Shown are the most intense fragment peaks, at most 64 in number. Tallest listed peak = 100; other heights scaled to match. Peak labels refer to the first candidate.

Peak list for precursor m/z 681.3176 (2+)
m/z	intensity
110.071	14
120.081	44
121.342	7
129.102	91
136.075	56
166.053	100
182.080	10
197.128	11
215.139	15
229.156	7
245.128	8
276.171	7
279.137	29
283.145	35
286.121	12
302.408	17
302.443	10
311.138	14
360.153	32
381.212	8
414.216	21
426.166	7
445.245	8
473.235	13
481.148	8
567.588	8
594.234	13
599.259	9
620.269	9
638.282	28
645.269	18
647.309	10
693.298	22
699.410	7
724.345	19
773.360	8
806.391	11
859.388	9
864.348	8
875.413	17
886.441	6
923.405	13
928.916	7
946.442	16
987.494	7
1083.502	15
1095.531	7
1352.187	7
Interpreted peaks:
- 120.081: immonium F
- 136.075: immonium Y
- 166.053: y1
- 215.139: y2-CH4SO
- 245.128: internal PF
- 276.171: internal FK
- 279.137: y2
- 283.145: a2
- 286.121: internal PGM
- 311.138: b2
- 360.153: internal PFD
- 414.216: internal KPGM
- 473.235: internal PFDL
- 620.269: y5-H2O
- 638.282: y5
- 645.269: internal PGMPFD
- 724.345: b6
- 923.405: y8
- 987.494: y9-CH4SO
- 1083.502: b9
Call: YFKPGMPFDLM(+15.99) (very high, 99%)
PTMs: oxidation on M11
Molecular formula: C65H92N12O16S2
Precursor mass error: +0.8 ppm
Backbone bonds with an ion: 5 of 10
Protein's organism: Homo sapiens
Neutral mass: 1360.621 Da

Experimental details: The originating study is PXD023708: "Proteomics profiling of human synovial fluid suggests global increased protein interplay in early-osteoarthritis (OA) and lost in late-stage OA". Sample species: Homo sapiens. Digestion: trypsin. Peptides were fragmented with HCD and the spectra were recorded on Q Exactive HF-X.